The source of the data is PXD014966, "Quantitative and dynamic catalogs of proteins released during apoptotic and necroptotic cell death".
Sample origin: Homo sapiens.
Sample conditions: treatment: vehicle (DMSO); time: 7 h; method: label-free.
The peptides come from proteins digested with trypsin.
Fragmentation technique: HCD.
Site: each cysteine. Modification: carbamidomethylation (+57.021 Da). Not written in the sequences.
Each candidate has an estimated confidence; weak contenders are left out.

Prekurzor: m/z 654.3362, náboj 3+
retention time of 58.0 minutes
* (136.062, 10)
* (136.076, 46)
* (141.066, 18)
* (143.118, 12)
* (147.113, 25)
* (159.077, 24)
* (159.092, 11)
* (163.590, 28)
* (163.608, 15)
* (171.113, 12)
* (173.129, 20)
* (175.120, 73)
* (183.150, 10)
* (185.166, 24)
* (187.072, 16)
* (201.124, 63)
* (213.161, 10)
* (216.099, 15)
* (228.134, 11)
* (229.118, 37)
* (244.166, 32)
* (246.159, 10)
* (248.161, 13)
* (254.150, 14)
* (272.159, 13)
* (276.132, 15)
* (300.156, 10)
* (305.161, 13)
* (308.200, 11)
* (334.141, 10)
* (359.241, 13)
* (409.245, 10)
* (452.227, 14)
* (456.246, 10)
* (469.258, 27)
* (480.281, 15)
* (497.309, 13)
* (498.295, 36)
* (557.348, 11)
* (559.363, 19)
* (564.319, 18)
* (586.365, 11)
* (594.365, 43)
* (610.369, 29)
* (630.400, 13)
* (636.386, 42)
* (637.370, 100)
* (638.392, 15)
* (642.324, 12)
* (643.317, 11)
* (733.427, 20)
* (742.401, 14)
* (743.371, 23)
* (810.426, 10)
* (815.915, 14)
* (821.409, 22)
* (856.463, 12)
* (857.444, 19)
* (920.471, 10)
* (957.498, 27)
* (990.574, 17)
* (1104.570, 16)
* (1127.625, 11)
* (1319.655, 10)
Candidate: VQ(+0.98)ASLAANTFTITGHAETK 98%
PTMs: deamidation on Q2; Molecular formula: C85H137N23O30; Calculated mass: 1959.9902 Da; Matched intensity: 21%; Bond coverage: 10 of 18; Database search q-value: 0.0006; From protein: Transcription factor BTF3 (BTF3, P20290); Organism: Homo sapiens; Measured neutral mass: 1959.987 Da; Residues whose order the peaks leave open: V1-Q2, S4-A7, N8-T9, G14-E17
Assigned peaks:
147.113  y1
201.124  a2
229.118  b2
248.161  y2
272.159  a3
300.156  b3
642.324  y6
743.371  y7
856.463  y8
857.444  b9
957.498  y9
1104.570  y10
1319.655  y12